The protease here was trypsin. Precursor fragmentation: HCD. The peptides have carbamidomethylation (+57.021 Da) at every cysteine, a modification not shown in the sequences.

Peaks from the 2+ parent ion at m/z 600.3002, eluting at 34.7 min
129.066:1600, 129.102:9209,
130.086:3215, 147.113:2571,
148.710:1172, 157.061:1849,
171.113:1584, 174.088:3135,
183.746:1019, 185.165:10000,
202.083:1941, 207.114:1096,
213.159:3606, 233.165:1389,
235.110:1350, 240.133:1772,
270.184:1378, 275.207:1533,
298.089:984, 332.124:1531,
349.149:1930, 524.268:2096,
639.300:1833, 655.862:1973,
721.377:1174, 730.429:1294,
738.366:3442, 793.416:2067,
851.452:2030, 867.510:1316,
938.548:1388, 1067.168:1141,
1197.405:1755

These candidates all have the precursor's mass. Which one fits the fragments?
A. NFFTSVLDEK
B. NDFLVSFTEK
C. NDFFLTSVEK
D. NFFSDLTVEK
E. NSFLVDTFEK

Answer: E
Series b and y, matched ions: 1 for A, 2 for B, 1 for C, 1 for D and 7 for E.

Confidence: near certain
Peak identities: 147.11 [y1] | 524.27 [y4] | 639.30 [y5] | 738.37 [y6] | 851.45 [y7] | 202.08 [b2] | 349.15 [b3] | 129.10 [y1-H2O] | 130.09 [y1-NH3] | 332.12 [b3-NH3] | 174.09 [a2]